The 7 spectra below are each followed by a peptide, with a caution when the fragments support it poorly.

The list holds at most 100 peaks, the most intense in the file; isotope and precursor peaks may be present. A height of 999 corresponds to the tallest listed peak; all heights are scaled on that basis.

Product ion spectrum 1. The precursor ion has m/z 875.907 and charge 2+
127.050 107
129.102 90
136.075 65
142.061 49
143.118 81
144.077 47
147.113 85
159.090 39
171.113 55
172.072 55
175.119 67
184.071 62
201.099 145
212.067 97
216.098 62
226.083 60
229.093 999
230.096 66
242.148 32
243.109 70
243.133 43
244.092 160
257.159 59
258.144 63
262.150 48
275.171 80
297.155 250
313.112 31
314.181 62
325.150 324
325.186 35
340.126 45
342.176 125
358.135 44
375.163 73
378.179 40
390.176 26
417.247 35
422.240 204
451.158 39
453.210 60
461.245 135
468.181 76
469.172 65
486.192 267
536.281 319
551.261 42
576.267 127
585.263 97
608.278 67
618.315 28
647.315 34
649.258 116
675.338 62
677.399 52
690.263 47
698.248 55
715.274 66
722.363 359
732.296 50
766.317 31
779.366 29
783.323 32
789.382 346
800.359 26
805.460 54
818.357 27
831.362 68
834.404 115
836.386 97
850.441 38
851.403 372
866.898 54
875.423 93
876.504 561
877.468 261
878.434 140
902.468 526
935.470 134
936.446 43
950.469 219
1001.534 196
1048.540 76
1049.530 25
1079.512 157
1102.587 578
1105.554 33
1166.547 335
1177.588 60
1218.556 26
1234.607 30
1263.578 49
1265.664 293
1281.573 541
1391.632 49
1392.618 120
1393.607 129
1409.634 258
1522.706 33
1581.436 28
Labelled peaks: 147.113 [y1]; 275.171 [y2]; 422.240 [y3]; 536.281 [y4]; 722.363 [y5]; 851.403 [y6]; 950.469 [y7]; 1079.512 [y8]; 1166.547 [y9]; 1281.573 [y10]; 1409.634 [y11]; 1522.706 [y12]; 172.072 [b1]; 229.093 [b2]; 342.176 [b3]; 585.263 [b5]; 129.102 [y1-18]; 257.159 [y2-18]; 258.144 [y2-17]; 1263.578 [y10-18]; 1391.632 [y11-18]; 1392.618 [y11-17]; 212.067 [b2-17]; 325.150 [b3-17]; 453.210 [b4-17]; 783.323 [b7-18]; 144.077 [a1]; 201.099 [a2]; 314.181 [a3]; 866.898 [precursor-18^2]; 143.118 [internal-GL-28]; 171.113 [internal-GL]; 216.098 [internal-QD-28]; 242.148 [internal-LQ]; 244.092 [internal-QD]; 390.176 [internal-NFQ]; 159.090 [Imm-W]; 230.096 [b2 M+1]
Match: [Carbamidomethyl]-NGLQDSEVEWNFQK
Est. probability: 75%

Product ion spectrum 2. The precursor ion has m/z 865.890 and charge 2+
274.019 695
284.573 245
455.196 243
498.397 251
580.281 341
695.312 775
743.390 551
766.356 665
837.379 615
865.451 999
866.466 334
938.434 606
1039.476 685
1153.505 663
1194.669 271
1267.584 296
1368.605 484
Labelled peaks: 580.281 [y4]; 695.312 [y5]; 766.356 [y6]; 837.379 [y7]; 938.434 [y8]; 1039.476 [y9]; 1153.505 [y10]; 1267.584 [y11]; 1368.605 [y12]
Match: YAQTNNTTAAN[Deamidated]NQYR
Est. probability: 95%
Modified residues: deamidation on N11
Protein match: Vitellogenin II (SAMN05444388_102518, A0A1M5JG88)
Order not shown by the fragments: Y1-Q3, N12-R15

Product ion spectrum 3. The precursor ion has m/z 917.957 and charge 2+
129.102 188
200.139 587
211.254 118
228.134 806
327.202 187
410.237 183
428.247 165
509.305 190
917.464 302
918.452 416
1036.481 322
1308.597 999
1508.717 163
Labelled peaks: 1036.481 [y9]; 1308.597 [y12]; 1508.717 [y14]; 228.134 [b2]; 327.202 [b3]; 428.247 [b4]; 410.237 [b4-18]; 509.305 [b5-18]; 200.139 [a2]
Match: [Carbamidomethyl]-AVVTVSNAC[Carbamidomethyl]VSNSISNR
Est. probability: 40%

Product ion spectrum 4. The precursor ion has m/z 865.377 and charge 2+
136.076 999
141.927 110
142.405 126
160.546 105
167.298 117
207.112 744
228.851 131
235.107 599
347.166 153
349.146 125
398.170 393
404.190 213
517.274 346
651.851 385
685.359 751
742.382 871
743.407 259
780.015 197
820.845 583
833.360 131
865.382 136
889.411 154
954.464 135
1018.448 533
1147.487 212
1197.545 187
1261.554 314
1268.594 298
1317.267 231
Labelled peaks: 347.166 [y2]; 404.190 [y3]; 517.274 [y4]; 742.382 [y7]; 889.411 [y8]; 1018.448 [y9]; 1147.487 [y10]; 1261.554 [y11]; 235.107 [b2]; 398.170 [b3]; 954.464 [y9-64]; 1197.545 [y11-64]; 820.845 [y14-18^2]; 207.112 [a2]; 136.076 [Imm-Y]
Match: AYYANEEM[Oxidation]PAGLGD[Carbamidomethyl]R
Est. probability: 65%

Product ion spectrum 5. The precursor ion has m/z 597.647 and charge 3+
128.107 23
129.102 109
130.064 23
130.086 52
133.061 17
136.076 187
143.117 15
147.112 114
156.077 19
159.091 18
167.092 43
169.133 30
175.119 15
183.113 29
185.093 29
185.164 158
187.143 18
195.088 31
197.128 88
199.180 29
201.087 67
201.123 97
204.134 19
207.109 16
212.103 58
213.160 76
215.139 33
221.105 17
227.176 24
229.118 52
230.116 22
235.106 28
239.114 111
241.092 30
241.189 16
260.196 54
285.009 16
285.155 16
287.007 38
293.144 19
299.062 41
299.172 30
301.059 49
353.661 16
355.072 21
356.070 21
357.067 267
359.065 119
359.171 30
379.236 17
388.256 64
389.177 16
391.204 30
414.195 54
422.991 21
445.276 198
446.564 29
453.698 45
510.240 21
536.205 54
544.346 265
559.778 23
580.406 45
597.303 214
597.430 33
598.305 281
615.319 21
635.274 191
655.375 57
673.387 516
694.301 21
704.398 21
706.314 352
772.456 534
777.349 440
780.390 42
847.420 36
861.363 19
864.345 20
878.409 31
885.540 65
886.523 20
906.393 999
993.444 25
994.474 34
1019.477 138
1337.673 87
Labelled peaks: 147.112 [y1]; 260.196 [y2]; 388.256 [y4]; 445.276 [y5]; 544.346 [y6]; 673.387 [y7]; 772.456 [y8]; 885.540 [y9]; 536.205 [b4]; 635.274 [b5]; 706.314 [b6]; 353.661 [b6^2]; 777.349 [b7]; 389.177 [b7^2]; 906.393 [b8]; 453.698 [b8^2]; 1019.477 [b9]; 510.240 [b9^2]; 559.778 [b10^2]; 129.102 [y1-18]; 130.086 [y1-17]; 655.375 [y7-18]; 167.092 [a1]; 185.164 [internal-IV-28]; 201.087 [internal-AE]; 201.123 [internal-VE-28]; 213.160 [internal-IV]; 229.118 [internal-VE]; 285.155 [internal-VGGA]; 299.172 [internal-GGAI]
Match: H[Carbamidomethyl]PEDVAAEIVEVGGAIK
Est. probability: 55%
Other candidates: [Carbamidomethyl]-HPEDVAAEIVEVGGAIK 15%; HPED[Carbamidomethyl]VAAEIVEVGGAIK 10%; HPE[Carbamidomethyl]DVAAEIVEVGGAIK 10%
Protein match: DUF4861 domain-containing protein (Fjoh_3122, A5FF84)

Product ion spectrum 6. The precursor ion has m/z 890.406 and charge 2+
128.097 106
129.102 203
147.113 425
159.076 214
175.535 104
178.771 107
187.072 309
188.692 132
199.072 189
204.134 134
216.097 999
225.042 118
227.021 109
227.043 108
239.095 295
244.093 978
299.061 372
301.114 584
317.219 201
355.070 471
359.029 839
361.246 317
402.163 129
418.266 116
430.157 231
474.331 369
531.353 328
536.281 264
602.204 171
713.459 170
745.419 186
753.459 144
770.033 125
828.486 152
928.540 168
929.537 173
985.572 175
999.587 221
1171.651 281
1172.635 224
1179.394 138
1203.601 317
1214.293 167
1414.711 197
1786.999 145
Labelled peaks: no ion series assigned
Match: none found

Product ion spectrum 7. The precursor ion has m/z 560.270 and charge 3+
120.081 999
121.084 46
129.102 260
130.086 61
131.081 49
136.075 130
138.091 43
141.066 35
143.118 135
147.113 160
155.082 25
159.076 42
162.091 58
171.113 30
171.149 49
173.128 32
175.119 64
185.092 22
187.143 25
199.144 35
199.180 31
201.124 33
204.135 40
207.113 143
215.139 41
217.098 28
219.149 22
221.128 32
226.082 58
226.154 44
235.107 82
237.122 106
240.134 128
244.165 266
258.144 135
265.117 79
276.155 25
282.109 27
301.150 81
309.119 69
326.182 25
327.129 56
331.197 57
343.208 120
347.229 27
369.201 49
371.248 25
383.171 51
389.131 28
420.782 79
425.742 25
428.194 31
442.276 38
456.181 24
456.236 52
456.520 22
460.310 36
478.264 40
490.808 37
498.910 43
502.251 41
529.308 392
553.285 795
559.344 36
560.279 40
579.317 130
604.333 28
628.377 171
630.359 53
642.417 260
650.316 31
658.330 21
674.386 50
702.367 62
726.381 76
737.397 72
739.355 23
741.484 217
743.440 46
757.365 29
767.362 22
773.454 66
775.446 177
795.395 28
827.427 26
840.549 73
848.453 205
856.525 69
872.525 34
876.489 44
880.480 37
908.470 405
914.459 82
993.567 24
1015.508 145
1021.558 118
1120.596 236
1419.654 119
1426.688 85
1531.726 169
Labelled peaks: 147.113 [y1]; 244.165 [y2]; 331.197 [y3]; 478.264 [y4]; 579.317 [y5]; 726.381 [y6]; 827.427 [y7]; 914.459 [y8]; 1015.508 [y9]; 658.330 [y11^2]; 1531.726 [y13]; 235.107 [b2]; 383.171 [b6^2]; 129.102 [y1-18]; 130.086 [y1-17]; 226.154 [y2-18]; 1426.688 [y12-18]; 757.365 [y13-18^2]; 217.098 [b2-18]; 207.113 [a2]; 389.131 [internal-SED[Carbamidomethyl]]; 120.081 [Imm-F]; 121.084 [Imm-F M+1]
Match: FSED[Carbamidomethyl]KTSTFTFSPK
Est. probability: 60%
Other candidates: FSEDK[Carbamidomethyl]TSTFTFSPK 10%

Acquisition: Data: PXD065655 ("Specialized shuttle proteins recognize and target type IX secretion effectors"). The analysed material came from Flavobacterium johnsoniae. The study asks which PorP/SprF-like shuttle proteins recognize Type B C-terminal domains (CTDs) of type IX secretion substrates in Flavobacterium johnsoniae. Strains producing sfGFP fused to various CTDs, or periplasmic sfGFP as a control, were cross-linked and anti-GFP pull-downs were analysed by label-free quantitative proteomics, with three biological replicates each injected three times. The protein sample was treated with trypsin for digestion. What were the spectra measured on? Q Exactive Plus. Fragments with a clear isotope pattern were recalculated as singly charged ions.